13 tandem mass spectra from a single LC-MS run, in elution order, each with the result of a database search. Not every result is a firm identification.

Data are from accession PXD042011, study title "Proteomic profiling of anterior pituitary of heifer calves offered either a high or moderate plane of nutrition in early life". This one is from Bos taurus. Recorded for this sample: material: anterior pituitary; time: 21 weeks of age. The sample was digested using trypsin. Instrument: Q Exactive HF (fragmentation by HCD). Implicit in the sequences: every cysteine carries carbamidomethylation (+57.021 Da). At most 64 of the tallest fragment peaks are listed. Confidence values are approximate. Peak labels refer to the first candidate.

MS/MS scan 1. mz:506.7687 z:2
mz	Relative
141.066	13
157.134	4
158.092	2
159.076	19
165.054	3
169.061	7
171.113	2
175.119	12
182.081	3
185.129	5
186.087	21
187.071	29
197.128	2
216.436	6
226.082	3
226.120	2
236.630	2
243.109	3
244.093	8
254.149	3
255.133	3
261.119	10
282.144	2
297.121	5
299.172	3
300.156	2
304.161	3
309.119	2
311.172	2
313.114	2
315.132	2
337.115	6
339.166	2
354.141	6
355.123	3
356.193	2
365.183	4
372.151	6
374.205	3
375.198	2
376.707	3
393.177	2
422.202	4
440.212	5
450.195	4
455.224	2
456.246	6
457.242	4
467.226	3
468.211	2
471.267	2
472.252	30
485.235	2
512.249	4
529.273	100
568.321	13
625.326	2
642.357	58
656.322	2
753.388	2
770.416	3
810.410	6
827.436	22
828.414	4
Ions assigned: y4 at 456.246 | y6 +AE at 656.322 | y8 +AT at 828.414 | b2 +IA at 185.129 | y8-H2O at 810.410 | a2 at 157.134
Leading candidate: IAATAEPPDK (60%); alternatively EGGSLPPQAR selected as M+1 (5%); alternatively anything else (35%)
More than one peptide fits the precursor and some of the fragments.

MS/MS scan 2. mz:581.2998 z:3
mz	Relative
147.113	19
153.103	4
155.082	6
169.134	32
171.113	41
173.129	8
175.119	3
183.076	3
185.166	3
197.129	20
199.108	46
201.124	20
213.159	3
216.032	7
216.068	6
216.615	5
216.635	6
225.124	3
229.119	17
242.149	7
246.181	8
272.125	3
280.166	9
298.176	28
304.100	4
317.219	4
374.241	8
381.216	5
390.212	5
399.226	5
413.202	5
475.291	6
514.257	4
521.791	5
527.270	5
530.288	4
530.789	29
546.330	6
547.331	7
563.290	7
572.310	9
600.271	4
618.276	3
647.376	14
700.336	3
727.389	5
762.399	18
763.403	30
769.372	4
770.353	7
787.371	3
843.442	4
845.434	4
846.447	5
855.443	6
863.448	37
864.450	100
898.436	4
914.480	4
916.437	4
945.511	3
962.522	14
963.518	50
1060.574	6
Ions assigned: y1 +R at 175.119 | y4 +GSA at 390.212 | y5 +H at 527.270 | y7 +SL at 727.389 | y8 +Q at 855.443 | b2 +LQ at 242.149 | b2-NH3 at 225.124
Leading candidate: LQESTQTVQSLHGSAR (90%)

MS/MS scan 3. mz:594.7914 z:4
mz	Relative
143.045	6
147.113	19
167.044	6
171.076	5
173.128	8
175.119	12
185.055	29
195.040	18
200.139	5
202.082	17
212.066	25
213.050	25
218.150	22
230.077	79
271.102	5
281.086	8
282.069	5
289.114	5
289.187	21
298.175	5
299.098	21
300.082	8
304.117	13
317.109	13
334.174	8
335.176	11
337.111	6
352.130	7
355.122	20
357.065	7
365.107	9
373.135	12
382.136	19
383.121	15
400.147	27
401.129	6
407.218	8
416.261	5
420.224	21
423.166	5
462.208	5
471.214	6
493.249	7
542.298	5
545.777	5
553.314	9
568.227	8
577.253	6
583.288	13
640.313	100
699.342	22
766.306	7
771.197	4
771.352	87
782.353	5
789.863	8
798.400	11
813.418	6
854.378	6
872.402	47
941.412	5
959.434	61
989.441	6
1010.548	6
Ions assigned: y1 +R at 175.119 | y3 +QL at 416.261 | y4 +H at 553.314 | y6 +PY at 813.418 | y6 2+ at 407.218 | y14 2+ at 789.863 | b7 at 699.342 | b8 +V at 798.400 | b16 2+ at 782.353
Leading candidate: ERGLGGEVPGSHQGSDPYHQLR (90%)

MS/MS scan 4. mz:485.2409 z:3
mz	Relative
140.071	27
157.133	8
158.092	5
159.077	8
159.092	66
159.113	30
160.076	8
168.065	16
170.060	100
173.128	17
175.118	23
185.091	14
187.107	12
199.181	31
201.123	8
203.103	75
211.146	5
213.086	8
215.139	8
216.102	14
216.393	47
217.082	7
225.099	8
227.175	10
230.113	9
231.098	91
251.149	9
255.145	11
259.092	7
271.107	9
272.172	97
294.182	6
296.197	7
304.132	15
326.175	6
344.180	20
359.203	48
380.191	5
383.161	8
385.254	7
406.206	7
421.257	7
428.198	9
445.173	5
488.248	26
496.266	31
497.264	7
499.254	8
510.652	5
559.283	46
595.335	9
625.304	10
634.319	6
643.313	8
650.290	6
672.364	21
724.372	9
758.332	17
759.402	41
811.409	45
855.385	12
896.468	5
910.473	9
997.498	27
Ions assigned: y1 +R at 175.118 | y2 +P at 272.172 | y4 +SE at 488.248 | y5 +A at 559.283 | y6 +L at 672.364 | y7 +S at 759.402 | y8 +H at 896.468 | y11 2+ +EEL at 634.319 | b3 +WEE at 445.173 | y1-NH3 at 158.092 | y2-NH3 at 255.145 | y9-H2O 2+ at 496.266 | y11-H2O 2+ at 625.304 | internal-ELH at 380.191 | imm. W at 159.092
Leading candidate: WEELHSLASEPR (99%)
Probable co-eluting peptide: TELISVSEVHPSR (3+, m/z 485.26): b2 at 231.098 | b3 at 344.180 | y3 at 359.203 | y5 at 595.335 | y6 at 724.372 | y7 at 811.409 | y8 at 910.473

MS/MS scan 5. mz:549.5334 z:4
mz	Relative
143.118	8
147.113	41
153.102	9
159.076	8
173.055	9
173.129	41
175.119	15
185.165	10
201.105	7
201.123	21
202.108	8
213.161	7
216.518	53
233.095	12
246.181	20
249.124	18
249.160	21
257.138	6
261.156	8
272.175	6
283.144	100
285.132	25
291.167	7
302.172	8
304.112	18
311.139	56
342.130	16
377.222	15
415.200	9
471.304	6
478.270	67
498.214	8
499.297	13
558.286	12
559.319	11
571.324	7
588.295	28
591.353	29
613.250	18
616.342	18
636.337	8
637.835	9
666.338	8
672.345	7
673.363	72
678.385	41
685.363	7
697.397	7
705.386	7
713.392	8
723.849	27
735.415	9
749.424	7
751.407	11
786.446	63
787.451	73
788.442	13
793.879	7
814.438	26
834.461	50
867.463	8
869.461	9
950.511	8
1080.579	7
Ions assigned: y1 +K at 147.113 | y2 +V at 246.181 | y3 +M at 377.222 | y4 +T at 478.270 | y5 +L at 591.353 | y6 +S at 678.385 | y7 +A at 749.424 | b5 at 499.297 | b7 +PT at 697.397 | b8 +H at 834.461 | b11 2+ +PED at 588.295 | b12 2+ +V at 637.835 | b13 2+ +G at 666.338 | b14 2+ +D at 723.849 | b16-H2O 2+ at 793.879 | a5 at 471.304 | internal-SLT at 302.172 | internal-PED at 342.130 | internal-PEDVGD at 613.250
Leading candidate: GRVSVPTHPEDVGDASLTMVK (99%)

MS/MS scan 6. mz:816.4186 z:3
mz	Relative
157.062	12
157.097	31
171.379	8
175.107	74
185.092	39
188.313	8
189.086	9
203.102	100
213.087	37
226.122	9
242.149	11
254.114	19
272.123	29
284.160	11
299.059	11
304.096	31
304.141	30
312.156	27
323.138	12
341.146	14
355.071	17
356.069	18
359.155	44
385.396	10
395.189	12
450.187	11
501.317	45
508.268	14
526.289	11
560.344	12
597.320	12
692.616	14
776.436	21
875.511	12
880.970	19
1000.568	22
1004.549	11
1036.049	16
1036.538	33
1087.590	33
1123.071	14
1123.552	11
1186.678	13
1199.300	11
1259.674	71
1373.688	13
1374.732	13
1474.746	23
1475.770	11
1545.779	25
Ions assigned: y4 at 501.317 | y6 +QF at 776.436 | y7 +V at 875.511 | y8 +E at 1004.549 | y11 +PGT at 1259.674 | y13 +TN at 1474.746 | y14 +A at 1545.779 | y19 2+ at 1036.049 | y21 2+ +SS at 1123.071 | b2 +TT at 203.102 | y9-H2O at 1087.590 | b2-H2O at 185.092 | b3-H2O at 272.123 | b4-H2O at 359.155 | a2 at 175.107 | internal-TS at 189.086 | internal-PD at 213.087 | internal-PDV at 312.156 | internal-PDVTL at 526.289 | internal-PDVTLA at 597.320
Leading candidate: TTSSPDVTLATNPGTEVQFPTRK (90%)

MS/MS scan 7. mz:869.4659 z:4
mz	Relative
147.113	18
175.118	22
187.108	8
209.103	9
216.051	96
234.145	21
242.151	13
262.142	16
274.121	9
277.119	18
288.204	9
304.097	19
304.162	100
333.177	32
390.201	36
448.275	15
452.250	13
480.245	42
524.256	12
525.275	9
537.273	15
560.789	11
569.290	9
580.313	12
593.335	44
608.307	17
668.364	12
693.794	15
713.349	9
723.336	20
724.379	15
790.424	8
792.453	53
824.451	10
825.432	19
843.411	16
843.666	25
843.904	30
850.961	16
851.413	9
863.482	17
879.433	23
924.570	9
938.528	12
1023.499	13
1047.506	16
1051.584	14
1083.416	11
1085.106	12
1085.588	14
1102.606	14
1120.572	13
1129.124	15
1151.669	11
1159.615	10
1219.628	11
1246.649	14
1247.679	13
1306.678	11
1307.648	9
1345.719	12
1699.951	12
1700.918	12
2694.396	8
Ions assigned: y1 +R at 175.118 | y2 +L at 288.204 | y7 at 792.453 | y8 +A at 863.482 | y11 +PAA at 1102.606 | y12 +G at 1159.615 | y12 2+ at 580.313 | y13 +S at 1246.649 | y14 +V at 1345.719 | y18 at 1699.951 | y23 2+ at 1085.106 | b2 +AH at 209.103 | b9 at 879.433 | b11 2+ +LG at 525.275 | b12 +A at 1120.572 | b12 2+ at 560.789 | b13 +V at 1219.628 | b14 +S at 1306.678 | y11-NH3 at 1085.588 | internal-LGA at 242.151
Leading candidate: AHSSPASLQLGAVSPGTLTPTGVVSGPAAAPAAQHLR (90%)

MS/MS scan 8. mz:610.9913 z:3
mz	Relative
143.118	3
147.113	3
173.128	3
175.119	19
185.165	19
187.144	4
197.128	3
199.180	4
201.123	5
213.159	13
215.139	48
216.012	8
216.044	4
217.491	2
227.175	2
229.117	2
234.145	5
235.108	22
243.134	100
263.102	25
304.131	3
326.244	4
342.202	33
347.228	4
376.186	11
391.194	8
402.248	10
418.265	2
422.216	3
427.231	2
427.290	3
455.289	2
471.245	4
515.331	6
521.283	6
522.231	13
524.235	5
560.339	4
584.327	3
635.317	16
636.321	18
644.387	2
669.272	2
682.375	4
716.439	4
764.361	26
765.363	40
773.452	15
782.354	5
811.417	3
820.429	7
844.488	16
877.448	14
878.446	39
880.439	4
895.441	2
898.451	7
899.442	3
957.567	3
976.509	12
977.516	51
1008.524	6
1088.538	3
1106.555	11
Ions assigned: y1 +K at 147.113 | y2 +S at 234.145 | y3 +L at 347.228 | y6 +TSF at 682.375 | y7 +E at 811.417 | y8 +S at 898.451 | b4 at 422.216 | b5 +V at 521.283 | b8 +IEG at 820.429 | y8-H2O at 880.439
Leading candidate: NGHLVIEGISETSFLSK (90%)
Probable co-eluting peptide: IEVIEIMTDR (2+, m/z 609.82): y1 at 175.119 | b2 at 243.134 | b3 at 342.202 | y3 at 391.194 | b4 at 455.289 | y4 at 522.231 | b5 at 584.327 | y5 at 635.317 | y6 at 764.361 | y7 at 877.448 | y8 at 976.509

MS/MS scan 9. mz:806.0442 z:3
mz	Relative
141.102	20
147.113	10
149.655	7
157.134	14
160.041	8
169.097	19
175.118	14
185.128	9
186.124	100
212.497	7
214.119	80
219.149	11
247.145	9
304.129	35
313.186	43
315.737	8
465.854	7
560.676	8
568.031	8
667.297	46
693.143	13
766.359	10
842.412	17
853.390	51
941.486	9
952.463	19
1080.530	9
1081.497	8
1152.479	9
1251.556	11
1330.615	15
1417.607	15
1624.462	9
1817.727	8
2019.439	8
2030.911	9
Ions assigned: y1 +R at 175.118 | y5 at 667.297 | y6 +V at 766.359 | y7 +S at 853.390 | y8 +V at 952.463 | y9 +Q at 1080.530 | y11 +SY at 1330.615 | b2 +NV at 214.119 | b3 +V at 313.186 | a2 at 186.124 | internal-VF-CO at 219.149 | internal-VF at 247.145
Leading candidate: NVVFVDMGHSSYQVSVCAFNR (90%)

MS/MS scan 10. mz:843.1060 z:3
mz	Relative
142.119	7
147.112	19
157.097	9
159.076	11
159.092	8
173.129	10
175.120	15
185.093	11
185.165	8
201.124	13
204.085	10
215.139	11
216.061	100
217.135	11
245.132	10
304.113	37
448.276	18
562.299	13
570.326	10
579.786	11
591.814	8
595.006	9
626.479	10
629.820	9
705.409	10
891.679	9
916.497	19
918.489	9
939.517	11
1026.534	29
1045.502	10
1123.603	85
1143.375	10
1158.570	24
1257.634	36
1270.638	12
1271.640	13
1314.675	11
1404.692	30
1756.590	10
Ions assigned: y1 +K at 147.112 | y4 +SIT at 448.276 | y7 +SAV at 705.409 | y9 +SF at 939.517 | y10 +S at 1026.534 | y11 +P at 1123.603 | y11 2+ at 562.299 | y12 +F at 1270.638 | b2 +SA at 159.076 | b11 at 1158.570 | b11 2+ at 579.786 | b12 +V at 1257.634 | b13 +F at 1404.692 | internal-SI-CO at 173.129 | internal-SI at 201.124 | internal-IT at 215.139 | y12 iso1 at 1271.640
Leading candidate: SATGNSILREEVFPSSFSAVSITK (90%)

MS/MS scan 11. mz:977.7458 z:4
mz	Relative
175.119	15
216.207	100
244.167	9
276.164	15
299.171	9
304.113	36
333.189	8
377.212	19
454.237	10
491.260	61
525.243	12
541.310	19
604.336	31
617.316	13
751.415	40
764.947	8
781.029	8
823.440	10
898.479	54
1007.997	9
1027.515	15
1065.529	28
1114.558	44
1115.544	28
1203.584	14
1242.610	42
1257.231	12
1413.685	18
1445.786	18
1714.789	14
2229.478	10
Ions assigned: y1 +R at 175.119 | y2 +T at 276.164 | y3 +T at 377.212 | y4 +N at 491.260 | y5 +I at 604.336 | y6 +F at 751.415 | y7 +F at 898.479 | y8 +E at 1027.515 | y9 +S at 1114.558 | y10 +Q at 1242.610 | b5 at 541.310 | b8 +PGQ at 823.440 | b11 +AGN at 1065.529 | b13 2+ +PA at 617.316 | b15 +LV at 1445.786 | y28-NH3 2+ at 1413.685 | internal-GIQ at 299.171 | internal-PGQAGN at 525.243
Leading candidate: VRVGEPGQAGNPALVSAYGAGLEGGSTGIQSEFFINTTR (90%)

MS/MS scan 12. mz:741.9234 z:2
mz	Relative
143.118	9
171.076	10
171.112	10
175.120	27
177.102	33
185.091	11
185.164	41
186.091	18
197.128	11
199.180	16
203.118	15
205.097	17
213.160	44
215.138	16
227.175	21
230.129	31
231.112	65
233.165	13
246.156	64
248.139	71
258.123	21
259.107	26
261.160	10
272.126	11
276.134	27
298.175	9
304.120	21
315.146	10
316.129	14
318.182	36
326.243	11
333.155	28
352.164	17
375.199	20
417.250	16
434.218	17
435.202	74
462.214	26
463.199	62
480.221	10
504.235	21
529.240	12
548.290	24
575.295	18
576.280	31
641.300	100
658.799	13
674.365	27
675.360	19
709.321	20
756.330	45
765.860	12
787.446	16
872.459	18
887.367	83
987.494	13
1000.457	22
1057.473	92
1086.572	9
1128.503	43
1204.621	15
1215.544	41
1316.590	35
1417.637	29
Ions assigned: y1 +R at 175.120 | y8 at 872.459 | y9 +D at 987.494 | y10 +V at 1086.572 | b2 +LL at 227.175 | b3 +V at 326.243 | a2 at 199.180
Leading candidate: LLVAVDGVNALWGR (90%)
Probable co-eluting peptide: QFGFIVLTTSAGIMDHEEAR (3+, m/z 741.37): y2 at 246.156 | b2 at 276.134 | b3 at 333.155 | y3 at 375.199 | b4 at 480.221 | y5 at 641.300 | y6 at 756.330 | y7 at 887.367 | y9 at 1057.473 | y10 at 1128.503 | y11 at 1215.544 | y12 at 1316.590 | y13 at 1417.637

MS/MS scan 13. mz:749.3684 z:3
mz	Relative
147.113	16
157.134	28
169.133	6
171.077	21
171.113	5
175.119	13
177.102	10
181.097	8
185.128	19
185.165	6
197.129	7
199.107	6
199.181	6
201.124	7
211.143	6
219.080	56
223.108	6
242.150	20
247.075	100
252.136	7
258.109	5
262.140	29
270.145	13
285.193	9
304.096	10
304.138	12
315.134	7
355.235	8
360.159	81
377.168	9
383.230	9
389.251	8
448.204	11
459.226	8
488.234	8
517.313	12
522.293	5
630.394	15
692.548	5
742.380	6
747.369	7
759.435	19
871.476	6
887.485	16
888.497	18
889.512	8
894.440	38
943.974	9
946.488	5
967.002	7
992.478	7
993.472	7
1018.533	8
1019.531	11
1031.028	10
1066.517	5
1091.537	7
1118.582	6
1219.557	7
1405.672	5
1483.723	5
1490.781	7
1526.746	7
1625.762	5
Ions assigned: y1 +K at 147.113 | y2 +D at 262.140 | y3 +D at 377.168 | y4 +A at 448.204 | y6 +WL at 747.369 | y16 2+ at 894.440 | y17 2+ +V at 943.974 | b2 +DM at 247.075 | b3 +L at 360.159 | b4 +V at 459.226 | a2 at 219.080 | internal-AI-CO at 157.134 | internal-VP-CO at 169.133 | internal-PT-CO at 171.113 | internal-PT-H2O at 181.097 | internal-AI at 185.128 | internal-VP at 197.129 | internal-PT at 199.107 | internal-PTA-H2O at 252.136 | internal-PTA at 270.145 | internal-PTAI at 383.230
Leading candidate: DMLVPTAIWSGGRDWLADDK (99%)